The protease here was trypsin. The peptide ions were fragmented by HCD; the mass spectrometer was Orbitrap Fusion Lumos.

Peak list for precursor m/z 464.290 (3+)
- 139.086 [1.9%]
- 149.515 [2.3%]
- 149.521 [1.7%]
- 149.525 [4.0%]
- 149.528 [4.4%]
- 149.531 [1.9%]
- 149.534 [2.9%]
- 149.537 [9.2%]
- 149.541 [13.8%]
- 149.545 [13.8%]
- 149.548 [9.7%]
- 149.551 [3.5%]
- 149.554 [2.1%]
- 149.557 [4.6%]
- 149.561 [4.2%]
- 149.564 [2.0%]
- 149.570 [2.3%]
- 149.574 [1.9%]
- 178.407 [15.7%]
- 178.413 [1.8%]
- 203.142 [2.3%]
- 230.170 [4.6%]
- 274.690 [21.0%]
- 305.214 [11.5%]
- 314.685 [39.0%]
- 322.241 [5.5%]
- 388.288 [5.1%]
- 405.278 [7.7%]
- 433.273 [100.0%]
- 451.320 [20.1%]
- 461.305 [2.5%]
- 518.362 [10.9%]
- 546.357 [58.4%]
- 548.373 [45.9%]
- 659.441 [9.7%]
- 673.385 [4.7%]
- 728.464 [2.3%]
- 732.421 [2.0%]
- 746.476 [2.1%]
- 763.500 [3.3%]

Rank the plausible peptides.
#1 (tmtpro)-QILSN(-nh3)PK(tmtpro): 90%

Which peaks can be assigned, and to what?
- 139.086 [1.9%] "?"
- 149.515 [2.3%] "?"
- 149.521 [1.7%] "?"
- 149.525 [4.0%] "?"
- 149.528 [4.4%] "?"
- 149.531 [1.9%] "?"
- 149.534 [2.9%] "?"
- 149.537 [9.2%] "?"
- 149.541 [13.8%] "?"
- 149.545 [13.8%] "?"
- 149.548 [9.7%] "?"
- 149.551 [3.5%] "?"
- 149.554 [2.1%] "?"
- 149.557 [4.6%] "?"
- 149.561 [4.2%] "?"
- 149.564 [2.0%] "?"
- 149.570 [2.3%] "?"
- 149.574 [1.9%] "?"
- 178.407 [15.7%] "?"
- 178.413 [1.8%] "?"
- 203.142 [2.3%] "?"
- 230.170 [4.6%] "?"
- 274.690 [21.0%] "y2++"
- 305.214 [11.5%] "tag ion"
- 314.685 [39.0%] "y3-NH3++"
- 322.241 [5.5%] "?"
- 388.288 [5.1%] "?"
- 405.278 [7.7%] "a1"
- 433.273 [100.0%] "b1"
- 451.320 [20.1%] "y1"
- 461.305 [2.5%] "?"
- 518.362 [10.9%] "a2"
- 546.357 [58.4%] "b2"
- 548.373 [45.9%] "y2"
- 659.441 [9.7%] "b3"
- 673.385 [4.7%] "?"
- 728.464 [2.3%] "b4-H2O"
- 732.421 [2.0%] "y4"
- 746.476 [2.1%] "b4"
- 763.500 [3.3%] "?"

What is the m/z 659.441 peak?
The ion at m/z 659.441 is b3, corresponding to the first 3 residues (QIL), charge 1+.

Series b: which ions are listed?
b1, b2, b3 and b4.